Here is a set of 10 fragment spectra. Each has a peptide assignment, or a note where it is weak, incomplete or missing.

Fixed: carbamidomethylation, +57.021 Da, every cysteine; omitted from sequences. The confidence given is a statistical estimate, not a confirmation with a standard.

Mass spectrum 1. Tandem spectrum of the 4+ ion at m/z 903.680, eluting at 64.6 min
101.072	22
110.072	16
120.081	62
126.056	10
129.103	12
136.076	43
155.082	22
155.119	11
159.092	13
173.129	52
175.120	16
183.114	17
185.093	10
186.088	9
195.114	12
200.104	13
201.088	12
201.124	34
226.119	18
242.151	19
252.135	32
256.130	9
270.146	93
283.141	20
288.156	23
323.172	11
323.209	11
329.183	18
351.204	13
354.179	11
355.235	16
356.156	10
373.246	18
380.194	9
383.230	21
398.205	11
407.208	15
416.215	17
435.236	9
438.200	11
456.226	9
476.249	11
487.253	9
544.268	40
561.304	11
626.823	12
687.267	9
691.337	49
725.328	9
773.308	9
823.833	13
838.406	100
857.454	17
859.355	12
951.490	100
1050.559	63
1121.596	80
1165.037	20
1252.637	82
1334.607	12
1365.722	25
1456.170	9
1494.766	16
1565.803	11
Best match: ISSIQATTAAGSGHPTSCCSAAEIMAVLFFHTMR via the M+1 peak (prob. 0.45); alternatively ISSIQ[+0.9840]ATTAAGSGHPTSCCSAAEIMAVLFFHTMR (prob. 0.40)
Neutral mass: 3610.691 Da (M+1 peak)
Explained peaks for the first candidate: 175.12 y(1), 407.21 y(3), 544.27 y(4), 691.34 y(5), 838.41 y(6), 951.49 y(7), 476.25 y(7)^2, 1050.56 y(8), 1121.60 y(9), 561.30 y(9)^2, 1252.64 y(10), 626.82 y(10)^2, 1365.72 y(11), 1494.77 y(12), 1565.80 y(13), 1165.04 y(20)^2, 201.12 b(2), 288.16 b(3), 183.11 b(2)-H2O, 270.15 b(3)-H2O, 383.23 b(4)-H2O, 173.13 a(2), 200.10 internal QA, 201.09 internal AE, 242.15 internal IQ, 329.18 internal SIQ, 416.22 internal SSIQ, 101.07 immonium Q, 110.07 immonium H, 120.08 immonium F

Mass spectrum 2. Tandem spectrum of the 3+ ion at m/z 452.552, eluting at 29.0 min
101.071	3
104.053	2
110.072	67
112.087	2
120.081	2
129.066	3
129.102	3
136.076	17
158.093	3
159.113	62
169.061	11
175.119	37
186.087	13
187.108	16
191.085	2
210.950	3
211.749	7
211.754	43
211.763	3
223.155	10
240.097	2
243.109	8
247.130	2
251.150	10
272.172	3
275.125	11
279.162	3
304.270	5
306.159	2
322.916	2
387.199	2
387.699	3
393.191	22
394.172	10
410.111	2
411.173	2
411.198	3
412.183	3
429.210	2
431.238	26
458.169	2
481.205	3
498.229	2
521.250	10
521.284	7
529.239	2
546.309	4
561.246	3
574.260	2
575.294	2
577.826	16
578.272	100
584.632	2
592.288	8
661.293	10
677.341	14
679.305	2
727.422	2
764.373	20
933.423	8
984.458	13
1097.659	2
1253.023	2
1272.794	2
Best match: SVGQGYSVGQSMR (prob. 0.99)
Neutral mass: 1354.634 Da
Explained peaks: 175.12 y(1), 306.16 y(2), 393.19 y(3), 521.25 y(4), 578.27 y(5), 677.34 y(6), 764.37 y(7), 984.46 y(9), 187.11 b(2), 429.21 b(5), 679.31 b(7), 158.09 y(1)-NH3, 561.25 y(5)-NH3, 411.20 b(5)-H2O, 412.18 b(5)-NH3, 574.26 b(6)-H2O, 661.29 b(7)-H2O, 159.11 a(2), 186.09 internal GQ, 243.11 internal GQG, 101.07 immonium Q, 104.05 immonium M, 112.09 immonium R-NH3, 136.08 immonium Y

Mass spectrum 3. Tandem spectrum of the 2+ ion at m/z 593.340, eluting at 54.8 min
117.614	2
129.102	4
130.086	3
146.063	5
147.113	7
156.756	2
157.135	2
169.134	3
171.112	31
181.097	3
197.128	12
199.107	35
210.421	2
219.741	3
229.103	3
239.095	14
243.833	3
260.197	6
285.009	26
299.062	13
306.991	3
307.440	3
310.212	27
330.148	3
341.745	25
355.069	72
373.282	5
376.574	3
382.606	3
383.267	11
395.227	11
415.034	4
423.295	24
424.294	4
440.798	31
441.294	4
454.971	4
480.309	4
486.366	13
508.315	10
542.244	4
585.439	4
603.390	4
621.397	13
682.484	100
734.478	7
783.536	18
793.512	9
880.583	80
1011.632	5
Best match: [+43.0058]-MMPTPVILLK (prob. 0.99)
Neutral mass: 1184.665 Da
Explained peaks: 147.11 y(1), 260.20 y(2), 373.28 y(3), 486.37 y(4), 585.44 y(5), 682.48 y(6), 341.75 y(6)^2, 783.54 y(7), 880.58 y(8), 440.80 y(8)^2, 1011.63 y(9), 129.10 y(1)-H2O, 130.09 y(1)-NH3, 383.27 y(7)-H2O^2, 169.13 internal PV-CO, 171.11 internal PT-CO, 181.10 internal PT-H2O, 197.13 internal PV, 199.11 internal PT, 229.10 internal MP, 310.21 internal PVI, 330.15 internal MPT, 395.23 internal PTPV, 423.30 internal PVIL, 508.32 internal PTPVI, 621.40 internal PTPVIL

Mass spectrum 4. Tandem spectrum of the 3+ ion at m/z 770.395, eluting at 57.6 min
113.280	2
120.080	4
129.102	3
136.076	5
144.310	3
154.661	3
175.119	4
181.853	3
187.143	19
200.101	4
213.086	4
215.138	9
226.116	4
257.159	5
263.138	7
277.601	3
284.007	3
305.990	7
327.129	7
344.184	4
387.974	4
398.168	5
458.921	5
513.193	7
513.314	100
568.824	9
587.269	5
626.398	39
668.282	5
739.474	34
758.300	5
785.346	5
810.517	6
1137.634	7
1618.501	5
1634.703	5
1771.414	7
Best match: TLENELDELDPDNALLPAGLR via the M+1 peak (prob. 0.90)
Neutral mass: 2308.163 Da (M+1 peak)
Explained peaks: 175.12 y(1), 513.31 y(5), 257.16 y(5)^2, 626.40 y(6), 739.47 y(7), 810.52 y(8), 568.82 y(11)^2, 215.14 b(2), 344.18 b(3), 587.27 b(5), 187.14 a(2), 213.09 internal DP, 226.12 internal PAG, 327.13 internal PDN, 398.17 internal PDNA

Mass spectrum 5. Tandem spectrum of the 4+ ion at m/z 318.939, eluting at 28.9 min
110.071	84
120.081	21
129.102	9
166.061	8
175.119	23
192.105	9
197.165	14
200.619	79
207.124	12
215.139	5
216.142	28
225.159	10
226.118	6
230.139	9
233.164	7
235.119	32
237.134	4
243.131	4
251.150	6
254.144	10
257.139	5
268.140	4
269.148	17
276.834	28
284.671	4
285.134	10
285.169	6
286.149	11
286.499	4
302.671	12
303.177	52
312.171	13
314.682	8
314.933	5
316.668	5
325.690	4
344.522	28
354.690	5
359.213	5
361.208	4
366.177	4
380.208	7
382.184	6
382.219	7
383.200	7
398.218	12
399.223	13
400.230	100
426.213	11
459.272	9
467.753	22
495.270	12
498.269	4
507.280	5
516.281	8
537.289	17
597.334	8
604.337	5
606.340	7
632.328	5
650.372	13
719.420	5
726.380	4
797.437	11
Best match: KLPHFLHPQR (prob. 0.99)
Neutral mass: 1271.727 Da
Explained peaks: 175.12 y(1), 303.18 y(2), 400.23 y(3), 200.62 y(3)^2, 537.29 y(4), 269.15 y(4)^2, 650.37 y(5), 325.69 y(5)^2, 797.44 y(6), 399.22 y(6)^2, 467.75 y(7)^2, 312.17 y(7)^3, 516.28 y(8)^2, 344.52 y(8)^3, 382.22 y(9)^3, 285.17 y(2)-H2O, 286.15 y(2)-NH3, 383.20 y(3)-NH3, 192.11 y(3)-NH3^2, 225.16 b(2)-NH3, 459.27 b(4)-NH3, 230.14 b(4)-NH3^2, 606.34 b(5)-NH3, 719.42 b(6)-NH3, 314.68 prec-NH3^4, 207.12 internal PH-CO, 226.12 internal PQ, 235.12 internal PH, 251.15 internal LH, 257.14 internal HF-CO, 285.13 internal HF, 382.18 internal PHF, 398.22 internal HFL, 495.27 internal LPHF, 632.33 internal PHFLH, 110.07 immonium H, 120.08 immonium F, 314.93 prec-NH3^4 isotope

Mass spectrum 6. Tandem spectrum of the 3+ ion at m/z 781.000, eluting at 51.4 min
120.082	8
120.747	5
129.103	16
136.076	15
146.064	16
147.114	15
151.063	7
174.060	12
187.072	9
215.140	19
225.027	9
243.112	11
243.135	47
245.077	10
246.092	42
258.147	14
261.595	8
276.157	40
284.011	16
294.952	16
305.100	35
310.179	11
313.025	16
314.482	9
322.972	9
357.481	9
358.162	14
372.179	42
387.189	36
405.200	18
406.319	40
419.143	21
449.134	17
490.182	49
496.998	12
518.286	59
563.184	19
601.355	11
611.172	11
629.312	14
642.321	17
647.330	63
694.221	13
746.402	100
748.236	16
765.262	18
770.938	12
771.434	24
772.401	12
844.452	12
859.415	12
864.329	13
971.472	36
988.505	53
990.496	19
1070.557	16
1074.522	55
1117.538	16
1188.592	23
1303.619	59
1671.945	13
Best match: [+43.0058]-MMNADM[+15.9949]DAVDAENQVELEEK (prob. 0.50); alternatively [+43.0058]-MM[+15.9949]NADMDAVDAENQVELEEK (prob. 0.30); alternatively [+43.0058]-M[+15.9949]MNADMDAVDAENQVELEEK (prob. 0.15)
Neutral mass: 2339.978 Da
Explained peaks for the first candidate: 147.11 y(1), 276.16 y(2), 405.20 y(3), 518.29 y(4), 647.33 y(5), 746.40 y(6), 988.51 y(8), 1117.54 y(9), 1188.59 y(10), 1303.62 y(11), 129.10 y(1)-H2O, 258.15 y(2)-H2O, 387.19 y(3)-H2O, 629.31 y(5)-H2O, 971.47 y(8)-NH3, 372.18 internal ELE, 449.13 internal ADM[+15.9949]D

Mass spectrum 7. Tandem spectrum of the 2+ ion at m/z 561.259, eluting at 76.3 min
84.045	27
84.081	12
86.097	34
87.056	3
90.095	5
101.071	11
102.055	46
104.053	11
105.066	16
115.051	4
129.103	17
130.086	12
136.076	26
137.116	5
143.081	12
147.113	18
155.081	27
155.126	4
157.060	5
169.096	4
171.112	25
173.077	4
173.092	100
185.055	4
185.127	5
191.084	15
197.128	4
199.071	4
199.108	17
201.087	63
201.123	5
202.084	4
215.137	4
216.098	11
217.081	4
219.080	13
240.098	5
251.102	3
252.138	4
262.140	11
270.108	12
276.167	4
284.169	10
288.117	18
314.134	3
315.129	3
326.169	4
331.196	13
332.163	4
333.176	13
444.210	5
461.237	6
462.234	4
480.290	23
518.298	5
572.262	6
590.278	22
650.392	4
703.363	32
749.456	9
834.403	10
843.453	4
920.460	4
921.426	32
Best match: AESMLQ[+0.9840]QADK (prob. 0.98)
Neutral mass: 1120.503 Da
Explained peaks: 147.11 y(1), 262.14 y(2), 333.18 y(3), 461.24 y(4), 590.28 y(5), 703.36 y(6), 834.40 y(7), 921.43 y(8), 201.09 b(2), 288.12 b(3), 129.10 y(1)-H2O, 130.09 y(1)-NH3, 444.21 y(4)-NH3, 572.26 y(5)-H2O, 270.11 b(3)-H2O, 173.09 a(2), 191.08 internal SM-CO, 199.07 internal ES-H2O, 217.08 internal ES, 219.08 internal SM, 315.13 internal QAD, 332.16 internal SML, 84.05 immonium E-H2O, 84.08 immonium K-NH3, 86.10 immonium L/I, 101.07 immonium Q, 102.06 immonium E, 104.05 immonium M

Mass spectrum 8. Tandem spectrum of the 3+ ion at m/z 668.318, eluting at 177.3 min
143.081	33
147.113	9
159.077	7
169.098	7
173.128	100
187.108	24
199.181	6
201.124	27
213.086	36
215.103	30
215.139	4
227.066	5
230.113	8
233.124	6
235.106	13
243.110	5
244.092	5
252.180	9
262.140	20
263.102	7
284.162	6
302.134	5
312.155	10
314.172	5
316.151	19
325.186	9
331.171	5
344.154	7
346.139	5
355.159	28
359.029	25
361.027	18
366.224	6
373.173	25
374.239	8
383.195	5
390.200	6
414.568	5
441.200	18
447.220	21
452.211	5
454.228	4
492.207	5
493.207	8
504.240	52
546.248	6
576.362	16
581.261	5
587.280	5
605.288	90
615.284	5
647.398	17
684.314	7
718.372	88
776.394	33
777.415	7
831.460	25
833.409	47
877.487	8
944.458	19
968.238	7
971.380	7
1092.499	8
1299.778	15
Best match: TVDFTQDSNYLLTGGQDK via the M+1 peak (prob. 0.90)
Neutral mass: 2001.932 Da (M+1 peak)
Explained peaks: 147.11 y(1), 262.14 y(2), 390.20 y(3), 447.22 y(4), 504.24 y(5), 605.29 y(6), 718.37 y(7), 831.46 y(8), 201.12 b(2), 316.15 b(3), 373.17 y(3)-NH3, 587.28 y(6)-H2O, 173.13 a(2), 159.08 internal TG, 187.11 internal VD-CO, 215.10 internal VD, 215.14 internal LT, 230.11 internal TQ, 235.11 internal DF-CO, 243.11 internal GGQ, 244.09 internal QD, 263.10 internal DF, 344.15 internal TGGQ, 492.21 internal DFTQ

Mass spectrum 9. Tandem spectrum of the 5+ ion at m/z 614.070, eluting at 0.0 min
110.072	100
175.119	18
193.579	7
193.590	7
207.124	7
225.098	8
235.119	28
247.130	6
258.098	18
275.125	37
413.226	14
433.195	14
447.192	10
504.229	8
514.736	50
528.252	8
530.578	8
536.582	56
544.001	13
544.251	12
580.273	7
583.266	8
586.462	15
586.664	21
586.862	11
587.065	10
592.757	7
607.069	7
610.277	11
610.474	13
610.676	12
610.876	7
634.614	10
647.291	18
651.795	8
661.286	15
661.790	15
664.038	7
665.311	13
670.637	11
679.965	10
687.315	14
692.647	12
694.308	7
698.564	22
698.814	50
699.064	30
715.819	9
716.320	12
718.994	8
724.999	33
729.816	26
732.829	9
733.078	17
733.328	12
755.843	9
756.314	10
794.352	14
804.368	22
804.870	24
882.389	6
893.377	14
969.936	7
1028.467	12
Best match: HHSHEQHPHGHHPHAHHPHEHDTHR via the M+1 peak (prob. 0.90)
Neutral mass: 3065.314 Da (M+1 peak)
Explained peaks: 175.12 y(1), 413.23 y(3), 528.25 y(4), 665.31 y(5), 794.35 y(6), 1028.47 y(8), 514.74 y(8)^2, 583.27 y(9)^2, 651.80 y(10)^2, 687.32 y(11)^2, 755.84 y(12)^2, 504.23 y(12)^3, 804.37 y(13)^2, 536.58 y(13)^3, 969.94 y(16)^2, 692.65 y(17)^3, 725.00 y(18)^3, 586.46 y(24)^5, 275.13 b(2), 756.31 b(6), 893.38 b(7), 447.19 b(7)^2, 592.76 b(10)^2, 661.29 b(11)^2, 729.82 b(12)^2, 882.39 b(15)^2, 679.97 b(17)^3, 247.13 a(2), 610.28 prec-H2O^5, 610.47 prec-NH3^5, 207.12 internal HP-CO, 225.10 internal HS, 235.12 internal HP, 580.27 internal PHAHH, 110.07 immonium H, 586.66 y(24)^5 isotope, 586.86 y(24)^5 2nd isotope, 587.07 y(24)^5 3rd isotope, 610.68 prec-NH3^5 isotope, 610.88 prec-NH3^5 2nd isotope, 661.79 b(11)^2 isotope, 804.87 y(13)^2 isotope

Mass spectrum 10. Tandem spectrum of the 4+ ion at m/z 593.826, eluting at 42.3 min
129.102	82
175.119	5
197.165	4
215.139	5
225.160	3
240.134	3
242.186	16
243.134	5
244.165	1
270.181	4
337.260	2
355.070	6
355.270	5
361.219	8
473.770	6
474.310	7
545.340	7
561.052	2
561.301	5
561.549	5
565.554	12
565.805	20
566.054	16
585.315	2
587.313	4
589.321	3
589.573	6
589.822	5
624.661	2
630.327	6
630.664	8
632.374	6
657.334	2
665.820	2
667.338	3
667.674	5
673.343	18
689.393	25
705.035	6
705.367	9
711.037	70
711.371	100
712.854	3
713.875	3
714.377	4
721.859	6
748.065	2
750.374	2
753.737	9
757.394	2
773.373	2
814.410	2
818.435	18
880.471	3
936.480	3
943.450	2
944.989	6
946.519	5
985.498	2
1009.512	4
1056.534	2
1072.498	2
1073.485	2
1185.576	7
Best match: LKLEESLREQAEKEGSALSVR (prob. 0.99)
Neutral mass: 2371.275 Da
Explained peaks: 175.12 y(1), 361.22 y(3), 545.34 y(5), 632.37 y(6), 689.39 y(7), 818.44 y(8), 473.77 y(9)^2, 880.47 y(16)^2, 587.31 y(16)^3, 944.99 y(17)^2, 630.33 y(17)^3, 1009.51 y(18)^2, 673.34 y(18)^3, 711.04 y(19)^3, 753.74 y(20)^3, 565.55 y(20)^4, 242.19 b(2), 355.27 b(3), 713.88 b(12)^2, 936.48 y(17)-NH3^2, 225.16 b(2)-NH3, 337.26 b(3)-H2O, 705.37 b(12)-NH3^2, 589.32 prec-H2O^4, 589.57 prec-NH3^4, 215.14 internal LE-CO, 243.13 internal LE, 565.81 y(20)^4 isotope, 566.05 y(20)^4 2nd isotope, 589.82 prec-NH3^4 isotope, 630.66 y(17)^3 isotope, 711.37 y(19)^3 isotope, 714.38 b(12)^2 isotope

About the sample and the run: The origin of the sample is Homo sapiens. The proteins underwent trypsin digestion. How were the ions fragmented? By HCD.